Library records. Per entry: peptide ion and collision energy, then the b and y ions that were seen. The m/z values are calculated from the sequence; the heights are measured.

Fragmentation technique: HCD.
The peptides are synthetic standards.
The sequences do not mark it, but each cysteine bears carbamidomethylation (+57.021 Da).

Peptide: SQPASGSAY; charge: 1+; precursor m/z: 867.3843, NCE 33
182.081 : 3 [y(1)+]
216.098 : 39 [b(2)+]
253.118 : 5 [y(2)+]
313.151 : 22 [b(3)+]
340.150 : 2 [y(3)+]
384.188 : 7 [b(4)+]
397.172 : 1 [y(4)+]
471.220 : 24 [b(5)+]
484.204 : 10 [y(5)+]
528.241 : 3 [b(6)+]
555.241 : 3 [y(6)+]
615.273 : 4 [b(7)+]
652.294 : 100 [y(7)+]
686.310 : 4 [b(8)+]

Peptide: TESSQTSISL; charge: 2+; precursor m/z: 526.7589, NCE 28
132.102 : 34 [y(1)+]
219.134 : 100 [y(2)+]
231.098 : 20 [b(2)+]
318.130 : 2 [b(3)+]
332.218 : 3 [y(3)+]
419.250 : 2 [y(4)+]
533.220 : 6 [b(5)+]
634.268 : 7 [b(6)+]
721.300 : 9 [b(7)+]
834.384 : 3 [b(8)+]
921.416 : 4 [b(9)+]

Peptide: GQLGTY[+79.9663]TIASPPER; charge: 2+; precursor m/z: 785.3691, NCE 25
175.119 : 3 [y(1)+]
186.087 : 47 [b(2)+]
299.171 : 16 [b(3)+]
356.193 : 4 [b(4)+]
401.214 : 6 [y(3)+]
457.241 : 2 [b(5)+]
498.267 : 100 [y(4)+]
585.299 : 52 [y(5)+]
607.776 : 2 [y(10)++]
636.287 : 5 [y(11)++]
656.336 : 40 [y(6)+]
692.829 : 41 [y(12)++]
700.270 : 4 [b(6)+]
756.858 : 1 [y(13)++]
769.420 : 10 [y(7)+]
801.318 : 4 [b(7)+]
870.468 : 19 [y(8)+]
914.402 : 8 [b(8)+]
985.439 : 7 [b(9)+]
1072.471 : 13 [b(10)+]
1113.498 : 20 [y(9)+]
1214.545 : 17 [y(10)+]
1271.567 : 59 [y(11)+]
1384.651 : 14 [y(12)+]

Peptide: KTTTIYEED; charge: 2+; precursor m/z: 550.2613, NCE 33
134.045 : 100 [y(1)+]
230.150 : 10 [b(2)+]
263.087 : 36 [y(2)+]
331.198 : 10 [b(3)+]
354.700 : 3 [b(6)++]
392.130 : 8 [y(3)+]
432.245 : 10 [b(4)+]
545.329 : 60 [b(5)+]
555.193 : 8 [y(4)+]
708.393 : 35 [b(6)+]
837.435 : 44 [b(7)+]
966.478 : 10 [b(8)+]

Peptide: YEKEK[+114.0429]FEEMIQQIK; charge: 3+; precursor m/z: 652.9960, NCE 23
147.113 : 24 [y(1)+]
260.197 : 12 [y(2)+]
293.113 : 47 [b(2)+]
315.203 : 5 [y(5)++]
380.723 : 14 [y(6)++]
388.255 : 15 [y(3)+]
396.698 : 11 [b(5)++]
445.244 : 7 [y(7)++]
470.232 : 27 [b(6)++]
509.766 : 7 [y(8)++]
516.314 : 72 [y(4)+]
534.753 : 80 [b(7)++]
550.251 : 6 [b(4)+]
583.300 : 12 [y(9)++]
599.275 : 73 [b(8)++]
629.398 : 89 [y(5)+]
664.795 : 67 [b(9)++]
704.369 : 7 [y(10)++]
721.337 : 45 [b(10)++]
760.439 : 77 [y(6)+]
768.890 : 9 [y(11)++]
785.366 : 16 [b(11)++]
792.389 : 26 [b(5)+]
832.937 : 100 [y(12)++]
849.396 : 30 [b(12)++]
889.481 : 85 [y(7)+]
897.459 : 31 [y(13)++]
905.938 : 32 [b(13)++]
939.457 : 22 [b(6)+]
1018.524 : 34 [y(8)+]
1068.500 : 15 [b(7)+]
1165.592 : 12 [y(9)+]
1197.542 : 11 [b(8)+]

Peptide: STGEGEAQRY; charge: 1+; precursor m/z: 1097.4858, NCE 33
338.182 : 9 [y(2)+]
375.151 : 8 [b(4)+]
466.241 : 13 [y(3)+]
537.278 : 63 [y(4)+]
632.252 : 11 [b(7)+]
666.321 : 7 [y(5)+]
723.342 : 100 [y(6)+]
760.311 : 6 [b(8)+]
909.406 : 9 [y(8)+]
916.412 : 36 [b(9)+]

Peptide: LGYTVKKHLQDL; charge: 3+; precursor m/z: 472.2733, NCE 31
132.102 : 8 [y(1)+]
171.113 : 10 [b(2)+]
247.129 : 4 [y(2)+]
375.187 : 5 [y(3)+]
441.264 : 2 [y(7)++]
464.274 : 2 [b(8)++]
488.271 : 2 [y(4)+]
490.798 : 5 [y(8)++]
520.816 : 1 [b(9)++]
541.322 : 15 [y(9)++]
584.846 : 1 [b(10)++]
622.854 : 22 [y(10)++]
625.330 : 7 [y(5)+]
642.359 : 18 [b(11)++]
651.364 : 100 [y(11)++]
753.425 : 5 [y(6)+]
881.520 : 7 [y(7)+]
927.541 : 3 [b(8)+]
980.589 : 3 [y(8)+]
1081.636 : 2 [y(9)+]

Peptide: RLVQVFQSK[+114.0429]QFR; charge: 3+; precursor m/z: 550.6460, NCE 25
175.119 : 15 [y(1)+]
249.163 : 10 [b(4)++]
298.698 : 6 [b(5)++]
322.187 : 9 [y(2)+]
369.261 : 8 [b(3)+]
372.232 : 13 [b(6)++]
390.212 : 11 [y(5)++]
450.246 : 50 [y(3)+]
454.241 : 8 [y(6)++]
479.777 : 4 [b(8)++]
497.319 : 42 [b(4)+]
527.775 : 13 [y(7)++]
596.388 : 100 [b(5)+]
664.875 : 4 [b(10)++]
692.384 : 19 [y(4)+]
743.456 : 40 [b(6)+]
779.416 : 66 [y(5)+]
871.515 : 11 [b(7)+]
907.474 : 49 [y(6)+]
958.547 : 4 [b(8)+]
1054.543 : 18 [y(7)+]

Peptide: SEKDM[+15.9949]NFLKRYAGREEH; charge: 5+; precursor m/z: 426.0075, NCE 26
156.077 : 100 [y(1)+]
217.082 : 13 [b(2)+]
382.532 : 13 [y(9)+++]
420.227 : 73 [y(10)+++]
460.204 : 7 [b(4)+]
469.249 : 43 [y(11)+++]
507.264 : 20 [y(12)+++]
556.275 : 7 [y(13)+++]
573.294 : 20 [y(9)++]
594.618 : 20 [y(14)+++]
629.836 : 13 [y(10)++]